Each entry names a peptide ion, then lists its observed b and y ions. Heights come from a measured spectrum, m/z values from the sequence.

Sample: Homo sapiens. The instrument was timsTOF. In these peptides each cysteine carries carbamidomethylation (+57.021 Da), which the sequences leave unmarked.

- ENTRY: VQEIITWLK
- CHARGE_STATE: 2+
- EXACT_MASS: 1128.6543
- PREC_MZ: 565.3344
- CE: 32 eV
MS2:
357.18 <28.0> b3
446.28 <73.7> y3
470.26 <87.3> b4
547.32 <100.0> y4
583.34 <18.6> b5
660.41 <79.6> y5
773.49 <68.7> y6
902.53 <58.5> y7
1030.59 <44.9> y8

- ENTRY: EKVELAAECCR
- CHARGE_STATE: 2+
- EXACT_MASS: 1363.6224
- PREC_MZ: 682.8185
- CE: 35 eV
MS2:
357.21 <62.5> b3
495.18 <57.4> y3
599.34 <41.9> b5
624.22 <100.0> y4
670.38 <50.7> b6
695.26 <15.4> y5
741.41 <69.1> b7
766.30 <35.3> y6
879.38 <52.9> y7
1008.42 <49.3> y8

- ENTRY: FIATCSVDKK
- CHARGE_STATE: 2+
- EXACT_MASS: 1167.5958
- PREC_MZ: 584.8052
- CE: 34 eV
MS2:
433.24 <16.1> b4
576.34 <8.8> y5
680.31 <16.8> b6
736.37 <21.2> y6
837.41 <27.7> y7
908.45 <100.0> y8
1021.53 <25.5> y9

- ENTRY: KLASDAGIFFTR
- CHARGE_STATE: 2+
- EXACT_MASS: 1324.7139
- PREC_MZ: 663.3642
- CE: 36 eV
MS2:
570.30 <49.4> y4
586.32 <83.9> b6
740.41 <42.0> y6
811.45 <55.6> y7
926.47 <37.0> y8
1013.51 <100.0> y9
1084.54 <87.6> y10
1197.63 <72.9> y11

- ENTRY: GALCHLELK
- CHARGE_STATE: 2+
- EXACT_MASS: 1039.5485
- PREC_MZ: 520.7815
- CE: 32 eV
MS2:
260.20 <44.4> y2
389.24 <36.8> y3
502.32 <63.9> y4
539.24 <97.2> b5
639.38 <33.3> y5
652.32 <55.6> b6
781.37 <86.1> b7
799.41 <100.0> y6
894.45 <28.5> b8
912.50 <79.9> y7

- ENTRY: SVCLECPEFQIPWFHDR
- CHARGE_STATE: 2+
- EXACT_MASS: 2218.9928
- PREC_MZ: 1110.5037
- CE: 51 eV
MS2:
347.14 <100.0> b3
460.22 <83.1> b4
574.27 <36.6> y4
749.30 <56.3> b6
857.41 <35.2> y6
1098.55 <70.4> y8
1363.60 <62.0> b11
1471.71 <12.7> y11

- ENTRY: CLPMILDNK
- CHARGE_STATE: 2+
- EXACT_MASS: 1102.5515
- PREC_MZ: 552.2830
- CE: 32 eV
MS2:
261.16 <100.0> y2
489.27 <66.3> y4
602.35 <33.7> y5
733.39 <62.6> y6
830.44 <73.5> y7

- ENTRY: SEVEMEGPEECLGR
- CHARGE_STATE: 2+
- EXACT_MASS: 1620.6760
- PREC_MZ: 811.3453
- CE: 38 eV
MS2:
217.08 <44.1> b2
445.19 <99.1> b4
505.26 <69.4> y4
576.23 <91.9> b5
634.30 <51.4> y5
705.28 <72.9> b6
762.30 <53.2> b7
860.39 <53.2> y7
917.41 <100.0> y8
1046.46 <29.7> y9
1117.44 <32.4> b10
1177.50 <64.0> y10
1306.54 <29.7> y11
1405.61 <36.0> y12

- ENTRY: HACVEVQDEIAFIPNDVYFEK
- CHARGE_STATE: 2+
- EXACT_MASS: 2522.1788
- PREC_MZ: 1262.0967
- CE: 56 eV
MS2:
209.10 <57.0> b2
468.20 <49.4> b4
586.29 <16.7> y4
597.24 <37.2> b5
685.36 <30.8> y5
696.31 <41.7> b6
800.38 <14.1> y6
824.37 <53.9> b7
914.43 <34.0> y7
939.40 <37.8> b8
1011.48 <33.3> y8
1124.56 <5.8> y9
1181.53 <100.0> b10
1342.67 <24.4> y11

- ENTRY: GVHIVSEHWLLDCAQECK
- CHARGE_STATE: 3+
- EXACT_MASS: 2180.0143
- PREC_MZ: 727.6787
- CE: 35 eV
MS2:
307.14 <40.8> y2
407.24 <29.0> b4
436.19 <34.9> y3
506.31 <23.0> b5
523.26 <50.6> b9 2+
593.34 <40.8> b6
635.28 <80.9> y5
722.38 <26.3> b7
730.33 <52.6> y11 2+
838.36 <65.1> y13 2+
887.90 <100.0> y14 2+
910.34 <36.2> y7
944.44 <42.1> y15 2+
1023.42 <56.6> y8
1136.51 <31.6> y9
1158.61 <32.9> b10

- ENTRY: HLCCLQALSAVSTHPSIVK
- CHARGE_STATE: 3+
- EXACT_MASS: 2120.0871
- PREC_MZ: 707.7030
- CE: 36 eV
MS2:
251.15 <61.7> b2
286.11 <54.9> b4 2+
342.65 <40.1> b5 2+
359.27 <58.0> y3
406.68 <64.2> b6 2+
434.75 <88.9> y8 2+
442.20 <100.0> b7 2+
446.30 <43.8> y4
484.28 <45.1> y9 2+
498.74 <51.2> b8 2+
519.80 <42.6> y10 2+
542.26 <45.1> b9 2+
543.35 <75.9> y5
563.32 <45.7> y11 2+
571.21 <34.0> b4
577.78 <34.0> b10 2+
619.86 <19.8> y12 2+
680.41 <51.2> y6
684.30 <41.4> b5
781.46 <48.8> y7
812.35 <43.8> b6
838.41 <29.6> b15 2+
868.49 <22.8> y8
881.92 <53.7> b16 2+
883.39 <96.3> b7
935.98 <56.8> y17 2+
938.46 <46.9> b17 2+
967.56 <45.7> y9
988.00 <34.0> b18 2+
992.52 <58.6> y18 2+
996.48 <13.6> b8
1038.59 <62.9> y10
1083.51 <18.5> b9
1125.63 <62.9> y11
1154.54 <29.0> b10
1238.71 <28.4> y12
1309.75 <5.6> y13